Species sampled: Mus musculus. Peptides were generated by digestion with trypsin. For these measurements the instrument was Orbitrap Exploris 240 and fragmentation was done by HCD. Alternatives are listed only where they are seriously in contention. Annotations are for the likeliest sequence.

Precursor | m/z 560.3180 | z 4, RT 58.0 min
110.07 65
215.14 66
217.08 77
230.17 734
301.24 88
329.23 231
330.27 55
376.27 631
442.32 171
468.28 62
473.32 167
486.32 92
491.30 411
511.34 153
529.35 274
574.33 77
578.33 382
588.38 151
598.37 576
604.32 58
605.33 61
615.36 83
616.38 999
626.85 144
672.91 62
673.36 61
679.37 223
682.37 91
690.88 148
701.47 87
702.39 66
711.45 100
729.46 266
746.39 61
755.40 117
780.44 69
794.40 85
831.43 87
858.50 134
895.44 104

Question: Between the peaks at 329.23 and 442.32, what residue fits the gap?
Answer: The match is leucine or isoleucine (L/I): gap 113.09, residue mass 113.08.

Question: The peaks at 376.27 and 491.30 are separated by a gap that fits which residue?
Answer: The observed gap, 115.03, agrees with the residue mass of aspartate (D), 115.03.

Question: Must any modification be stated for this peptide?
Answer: Yes, record a TMT 6/10/11-plex tag on the N-terminus, a TMT 6/10/11-plex tag on K8 and a TMT 6/10/11-plex tag on K14.

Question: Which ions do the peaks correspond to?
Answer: 376.27 (y1) | 491.30 (y2) | 578.33 (y3) | 679.37 (y4) | 794.40 (y5) | 895.44 (y6) | 626.85 (y7^2) | 690.88 (y8^2) | 755.40 (y9^2) | 329.23 (b1) | 442.32 (b2) | 529.35 (b3) | 616.38 (b4) | 729.46 (b5) | 858.50 (b6) | 780.44 (b10^2) | 682.37 (y8-NH3^2) | 746.39 (y9-H2O^2) | 511.34 (b3-H2O) | 598.37 (b4-H2O) | 711.45 (b5-H2O) | 301.24 (a1) | 588.38 (a4) | 701.47 (a5) | 217.08 (internal-TD) | 486.32 (internal-QK[TMT6plex]) | 574.33 (internal-K[TMT6plex]TD) | 615.36 (internal-EQK[TMT6plex]) | 702.39 (internal-QK[TMT6plex]TD) | 230.17 (intact tag)

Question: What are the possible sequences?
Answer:
#1 [TMT6plex]-VISSIEQK[TMT6plex]TDTSDK[TMT6plex], 99%

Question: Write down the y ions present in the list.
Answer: y1, y2, y3, y4, y5, y6, y7, y8 and y9.